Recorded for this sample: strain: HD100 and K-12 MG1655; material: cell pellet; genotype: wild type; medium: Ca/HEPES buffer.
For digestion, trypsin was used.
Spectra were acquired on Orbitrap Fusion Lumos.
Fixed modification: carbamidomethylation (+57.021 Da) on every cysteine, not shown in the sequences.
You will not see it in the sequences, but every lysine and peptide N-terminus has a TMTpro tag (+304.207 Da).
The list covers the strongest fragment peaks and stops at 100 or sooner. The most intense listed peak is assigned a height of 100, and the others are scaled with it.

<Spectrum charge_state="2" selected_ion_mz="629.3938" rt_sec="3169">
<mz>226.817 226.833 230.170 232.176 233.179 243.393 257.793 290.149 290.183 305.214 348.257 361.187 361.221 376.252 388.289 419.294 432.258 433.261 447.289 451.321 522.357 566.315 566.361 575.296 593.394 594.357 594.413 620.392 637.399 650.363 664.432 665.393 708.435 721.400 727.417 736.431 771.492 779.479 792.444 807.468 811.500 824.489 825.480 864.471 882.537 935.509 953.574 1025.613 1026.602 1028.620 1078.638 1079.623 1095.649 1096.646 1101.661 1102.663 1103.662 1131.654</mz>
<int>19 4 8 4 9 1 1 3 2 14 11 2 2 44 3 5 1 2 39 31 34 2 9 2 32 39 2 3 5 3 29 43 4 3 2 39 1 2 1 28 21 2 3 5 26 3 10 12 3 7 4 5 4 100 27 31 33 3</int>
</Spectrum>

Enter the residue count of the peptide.
Residues: 7.

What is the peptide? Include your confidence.
AAFAAAK
Confidence: firm, 99%

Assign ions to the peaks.
451.321 y_1, 522.357 y_2, 593.394 y_3, 664.432 y_4, 811.500 y_5, 882.537 y_6, 376.252 b_1, 447.289 b_2, 594.357 b_3, 665.393 b_4, 736.431 b_5, 807.468 b_6, 433.261 y_6-NH3++, 348.257 a_1, 419.294 a_2, 566.361 a_3, 637.399 a_4, 708.435 a_5, 779.479 a_6, 620.392 prec-H2O++, 290.149 AFA internal, 361.187 AFAA internal, 305.214 intact tag